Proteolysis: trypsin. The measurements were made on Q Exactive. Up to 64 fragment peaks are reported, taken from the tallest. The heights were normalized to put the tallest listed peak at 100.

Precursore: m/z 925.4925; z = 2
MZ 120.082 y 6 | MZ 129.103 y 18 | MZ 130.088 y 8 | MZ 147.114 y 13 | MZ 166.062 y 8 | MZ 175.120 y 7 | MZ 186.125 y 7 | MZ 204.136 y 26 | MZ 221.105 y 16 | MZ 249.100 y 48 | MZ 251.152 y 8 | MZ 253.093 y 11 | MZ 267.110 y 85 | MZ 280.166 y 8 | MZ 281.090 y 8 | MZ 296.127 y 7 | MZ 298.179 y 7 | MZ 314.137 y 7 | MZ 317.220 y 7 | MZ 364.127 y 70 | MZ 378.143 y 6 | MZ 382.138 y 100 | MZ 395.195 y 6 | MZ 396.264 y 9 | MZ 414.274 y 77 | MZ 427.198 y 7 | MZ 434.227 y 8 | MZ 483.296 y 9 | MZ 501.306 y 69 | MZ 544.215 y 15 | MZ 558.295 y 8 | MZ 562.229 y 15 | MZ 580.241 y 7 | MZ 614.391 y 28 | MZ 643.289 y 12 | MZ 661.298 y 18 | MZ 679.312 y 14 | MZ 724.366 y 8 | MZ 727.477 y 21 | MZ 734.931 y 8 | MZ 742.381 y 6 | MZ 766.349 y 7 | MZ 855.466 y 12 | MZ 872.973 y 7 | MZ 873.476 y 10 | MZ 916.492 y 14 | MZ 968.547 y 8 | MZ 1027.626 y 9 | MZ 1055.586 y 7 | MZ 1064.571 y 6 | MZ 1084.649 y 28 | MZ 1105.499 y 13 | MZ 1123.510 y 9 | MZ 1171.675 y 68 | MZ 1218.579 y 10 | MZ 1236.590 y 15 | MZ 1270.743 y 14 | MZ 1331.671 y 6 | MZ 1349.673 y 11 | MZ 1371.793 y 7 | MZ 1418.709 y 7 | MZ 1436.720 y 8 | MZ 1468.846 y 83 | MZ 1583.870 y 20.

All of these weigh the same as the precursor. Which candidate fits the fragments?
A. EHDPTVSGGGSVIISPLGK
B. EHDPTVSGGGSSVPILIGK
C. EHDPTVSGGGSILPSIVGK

Option: A; peptide: EHDPTVSGGGSVIISPLGK.

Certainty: 0.99
Interpreted peaks: y1-H2O = 129.103, y1-NH3 = 130.088, y1 = 147.114, y2-H2O = 186.125, y2 = 204.136, b2-H2O = 249.100, internal HD = 253.093, b2 = 267.110, internal PTV-H2O = 280.166, internal DPT-H2O = 296.127, internal PTV = 298.179, internal DPT = 314.137, y3 = 317.220, b3-H2O = 364.127, b3 = 382.138, y4-H2O = 396.264, y4 = 414.274, y5-H2O = 483.296, y5 = 501.306, b5-H2O = 562.229, b5 = 580.241, y6 = 614.391, b6-H2O = 661.298, b6 = 679.312, y7 = 727.477, y16++ = 734.931, b7 = 766.349, parent-H2O++ = 916.492, y11 = 1027.626, y12 = 1084.649, b12-H2O = 1105.499, b12 = 1123.510, y13 = 1171.675, b13-H2O = 1218.579, b13 = 1236.590, y14 = 1270.743, b14-H2O = 1331.671, b14 = 1349.673, y15 = 1371.793, b15-H2O = 1418.709, b15 = 1436.720, y16 = 1468.846, y17 = 1583.870